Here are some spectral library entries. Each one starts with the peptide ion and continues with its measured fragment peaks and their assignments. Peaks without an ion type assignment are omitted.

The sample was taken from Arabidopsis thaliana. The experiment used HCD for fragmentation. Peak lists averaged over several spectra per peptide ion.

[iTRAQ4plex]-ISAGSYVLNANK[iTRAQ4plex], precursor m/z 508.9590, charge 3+
136.08 21 Y immonium
145.11 100 whole tag
258.19 8 b1
291.21 81 y1
388.23 11 y2-17
398.25 9 b3-18
405.26 14 y2
473.28 9 b4
542.31 21 b5-18
560.31 11 b5
Probability: 99%

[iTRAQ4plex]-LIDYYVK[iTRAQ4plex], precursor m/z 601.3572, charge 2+
136.08 40 Y immonium
145.11 100 whole tag
229.12 4 int(ID)
230.20 22 a1
251.10 12 int(DY-28)
258.19 39 b1
279.10 9 int(DY)
291.22 100 y1
299.14 10 int(YY-28)
327.13 5 int(YY)
371.28 6 b2
390.28 53 y2
392.18 8 int(IDY)
442.16 6 int(DYY)
486.30 46 b3
553.35 17 y3
621.37 5 a4
649.37 7 b4
716.41 18 y4
831.44 6 y5
944.52 3 y6
Probability: 99%

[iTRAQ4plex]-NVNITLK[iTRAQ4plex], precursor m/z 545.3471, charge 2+
145.11 63 whole tag
186.12 5 int(VN-28)
200.14 7 int(NI-28)
214.12 16 int(VN)
228.14 7 int(NI)
231.16 11 a1
259.15 50 b1
291.22 100 y1
330.23 7 a2
358.22 12 b2
404.30 38 y2
444.27 7 a3
472.27 33 b3
487.34 5 y3-18
505.35 31 y3
557.36 4 a4
585.35 6 b4
618.43 9 y4
668.39 5 b5-18
732.48 7 y5
831.55 4 y6
Probability: 99%

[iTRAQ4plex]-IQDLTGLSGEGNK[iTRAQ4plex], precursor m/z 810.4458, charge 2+
145.11 100 whole tag
230.20 12 a1
258.19 20 b1
291.22 32 y1
357.18 3 int(QDL)
386.25 11 b2
388.23 5 y2-17
405.26 7 y2
462.28 25 y3
501.28 73 b3
586.37 3 a4
614.36 8 b4
648.35 12 y5
735.38 15 y6
772.44 3 b6
905.48 8 y8
1006.54 5 y9
1119.61 3 y10
Probability: 99%